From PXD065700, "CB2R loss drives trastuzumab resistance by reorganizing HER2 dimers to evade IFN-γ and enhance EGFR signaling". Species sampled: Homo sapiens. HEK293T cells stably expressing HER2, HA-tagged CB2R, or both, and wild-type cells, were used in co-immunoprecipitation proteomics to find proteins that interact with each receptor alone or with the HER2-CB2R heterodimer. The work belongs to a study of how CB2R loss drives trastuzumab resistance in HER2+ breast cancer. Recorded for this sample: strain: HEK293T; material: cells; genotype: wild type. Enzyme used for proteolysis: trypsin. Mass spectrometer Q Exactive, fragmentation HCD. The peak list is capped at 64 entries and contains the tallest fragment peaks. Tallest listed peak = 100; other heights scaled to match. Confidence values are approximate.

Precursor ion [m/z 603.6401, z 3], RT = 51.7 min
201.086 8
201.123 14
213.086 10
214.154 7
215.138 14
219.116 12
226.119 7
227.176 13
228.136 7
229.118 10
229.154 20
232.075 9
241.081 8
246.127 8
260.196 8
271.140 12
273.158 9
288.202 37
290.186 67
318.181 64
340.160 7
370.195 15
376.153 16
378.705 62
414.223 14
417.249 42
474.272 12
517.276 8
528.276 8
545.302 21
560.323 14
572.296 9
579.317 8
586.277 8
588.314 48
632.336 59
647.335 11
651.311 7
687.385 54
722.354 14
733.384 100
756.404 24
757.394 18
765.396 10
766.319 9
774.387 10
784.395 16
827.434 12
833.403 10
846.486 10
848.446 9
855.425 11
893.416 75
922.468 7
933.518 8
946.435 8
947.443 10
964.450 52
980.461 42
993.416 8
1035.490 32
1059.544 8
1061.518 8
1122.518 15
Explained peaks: 232.075: int. AC(cam), 271.140: int. VGN, 273.158: y4^2, 288.202: y2, 290.186: a2, 318.181: b2, 417.249: b3, 474.272: b4, 528.276: y4-17, 545.302: y4, 560.323: a5, 588.314: b5, 632.336: y5, 687.385: b6, 733.384: y6, 756.404: b7-18, 757.394: b7-17, 827.434: b8-18, 893.416: y7, 946.435: y8-18, 947.443: y8-18 isotope, 964.450: y8, 1035.490: y9, 1122.518: y10
Best candidate: (cam)-IFVGNVSAAC(cam)TSQELR (likely, 70%)
Precursor neutral mass: 1807.898 Da